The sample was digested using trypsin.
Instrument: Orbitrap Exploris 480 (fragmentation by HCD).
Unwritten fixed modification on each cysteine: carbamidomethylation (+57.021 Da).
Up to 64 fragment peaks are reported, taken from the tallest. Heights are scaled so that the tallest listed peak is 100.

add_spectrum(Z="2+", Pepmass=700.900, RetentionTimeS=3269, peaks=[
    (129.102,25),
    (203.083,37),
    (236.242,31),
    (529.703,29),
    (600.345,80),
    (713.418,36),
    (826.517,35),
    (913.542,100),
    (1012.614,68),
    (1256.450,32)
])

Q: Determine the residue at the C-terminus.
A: Arginine, R.

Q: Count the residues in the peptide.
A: Length: 13 residues.

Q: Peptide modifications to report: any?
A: No.

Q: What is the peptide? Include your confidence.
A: {"MASVVSILPSLQR": 0.99}

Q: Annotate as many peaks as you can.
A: 203.083 b2+, 600.345 y5+, 713.418 y6+, 826.517 y7+, 913.542 y8+, 1012.614 y9+